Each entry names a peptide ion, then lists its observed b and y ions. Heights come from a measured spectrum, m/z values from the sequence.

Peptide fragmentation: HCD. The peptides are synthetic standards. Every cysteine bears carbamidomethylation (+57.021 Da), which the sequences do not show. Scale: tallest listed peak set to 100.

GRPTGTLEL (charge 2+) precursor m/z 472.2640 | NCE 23
132.102|64 y(1)+
214.130|8 b(2)+
261.145|22 y(2)+
285.653|3 b(6)++
342.195|29 b(7)++
374.229|4 y(3)+
406.717|95 b(8)++
412.230|3 b(4)+
469.252|3 b(5)+
570.299|33 b(6)+
683.383|98 b(7)+
730.398|6 y(7)+
812.426|100 b(8)+

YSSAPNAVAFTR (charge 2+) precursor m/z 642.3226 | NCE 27
175.119|3 y(1)+
251.103|15 b(2)+
276.167|2 y(2)+
338.135|7 b(3)+
409.172|5 b(4)+
423.235|4 y(3)+
438.240|46 y(8)++
473.759|5 y(9)++
494.272|13 y(4)+
560.791|1 y(11)++
593.341|9 y(5)+
664.378|6 y(6)+
778.421|8 y(7)+
875.473|100 y(8)+
946.510|9 y(9)+
1033.542|23 y(10)+
1120.575|9 y(11)+

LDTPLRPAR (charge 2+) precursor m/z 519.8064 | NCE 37
175.119|14 y(1)+
229.118|13 b(2)+
330.166|2 b(3)+
343.209|12 y(3)+
355.227|12 y(6)++
397.232|9 b(7)++
405.751|100 y(7)++
463.264|3 y(8)++
696.404|1 b(6)+
709.447|3 y(6)+
793.457|5 b(7)+
864.494|3 b(8)+

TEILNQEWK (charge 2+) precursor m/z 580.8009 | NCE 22
147.113|11 y(1)+
231.098|100 b(2)+
333.192|11 y(2)+
344.182|38 b(3)+
409.214|2 y(6)++
457.266|10 b(4)+
462.235|6 y(3)+
465.756|20 y(7)++
530.277|2 y(8)++
571.309|2 b(5)+
590.293|8 y(4)+
699.367|2 b(6)+
704.336|42 y(5)+
817.420|61 y(6)+
828.410|5 b(7)+
930.504|89 y(7)+
1014.489|4 b(8)+
1059.547|2 y(8)+

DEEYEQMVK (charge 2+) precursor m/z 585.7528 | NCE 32
147.113|38 y(1)+
245.077|100 b(2)+
246.181|18 y(2)+
374.119|25 b(3)+
377.222|22 y(3)+
399.197|3 y(6)++
505.280|21 y(4)+
537.183|3 b(4)+
634.323|37 y(5)+
666.225|1 b(5)+
797.386|67 y(6)+
926.429|60 y(7)+

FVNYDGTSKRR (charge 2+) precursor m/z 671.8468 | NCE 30
175.119|33 y(1)+
247.144|13 b(2)+
352.712|100 y(6)++
361.187|13 b(3)+
491.757|7 y(8)++
548.778|20 y(9)++
598.313|7 y(10)++
639.277|13 b(5)+
704.416|40 y(6)+
1168.575|13 b(10)+

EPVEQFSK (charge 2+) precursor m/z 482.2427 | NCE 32
147.113|21 y(1)+
227.103|2 b(2)+
234.145|47 y(2)+
369.195|3 y(6)++
381.213|54 y(3)+
417.721|21 y(7)++
509.272|40 y(4)+
638.314|100 y(5)+
737.383|72 y(6)+
834.436|2 y(7)+

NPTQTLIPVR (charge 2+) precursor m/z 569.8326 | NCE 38
175.119|30 y(1)+
212.103|29 b(2)+
274.187|3 y(2)+
313.151|10 b(3)+
371.240|100 y(3)+
441.209|2 b(4)+
484.324|44 y(4)+
512.811|3 y(9)++
542.257|2 b(5)+
597.408|39 y(5)+
698.456|69 y(6)+
826.515|57 y(7)+
927.562|32 y(8)+
1024.615|2 y(9)+

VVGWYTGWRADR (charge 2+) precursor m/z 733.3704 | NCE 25
175.119|100 y(1)+
199.144|8 b(2)+
256.166|5 b(3)+
442.245|9 b(4)+
605.308|8 b(5)+
605.791|17 y(9)++
634.302|34 y(10)++
683.836|16 y(11)++
1024.496|7 y(8)+
1105.558|6 b(9)+
1267.597|6 y(10)+
1291.622|91 b(11)+

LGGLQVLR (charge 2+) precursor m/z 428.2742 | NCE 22
171.113|37 b(2)+
175.119|11 y(1)+
228.134|23 b(3)+
258.169|4 y(4)++
288.203|14 y(2)+
314.711|4 y(5)++
341.218|11 b(4)+
343.221|7 y(6)++
371.732|7 y(7)++
387.271|27 y(3)+
469.277|5 b(5)+
515.330|63 y(4)+
568.345|4 b(6)+
628.414|9 y(5)+
681.429|3 b(7)+
685.436|54 y(6)+
742.457|100 y(7)+

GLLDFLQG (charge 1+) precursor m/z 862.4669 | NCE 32
171.113|36 b(2)+
204.098|42 y(2)+
284.197|32 b(3)+
317.182|22 y(3)+
399.224|64 b(4)+
464.250|9 y(4)+
546.292|100 b(5)+
659.376|23 b(6)+
787.435|5 b(7)+

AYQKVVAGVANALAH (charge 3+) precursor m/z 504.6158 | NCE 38
156.077|100 y(1)+
227.114|57 y(2)+
235.108|10 b(2)+
340.198|17 y(3)+
363.166|10 b(3)+
411.235|15 y(4)+
491.261|5 b(4)+
525.278|17 y(5)+
590.330|15 b(5)+
596.315|26 y(6)+
689.398|7 b(6)+
695.383|1 y(7)+
752.405|6 y(8)+
760.435|1 b(7)+
817.457|19 b(8)+
823.442|3 y(9)+
916.525|4 b(9)+
922.510|2 y(10)+

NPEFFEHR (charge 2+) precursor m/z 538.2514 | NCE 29
175.119|17 y(1)+
212.103|24 b(2)+
294.648|2 y(4)++
312.178|34 y(2)+
341.146|19 b(3)+
368.182|6 y(5)++
432.704|6 y(6)++
441.220|19 y(3)+
481.230|100 y(7)++
488.214|4 b(4)+
588.289|46 y(4)+
735.357|96 y(5)+
764.325|1 b(6)+
864.400|33 y(6)+
961.453|4 y(7)+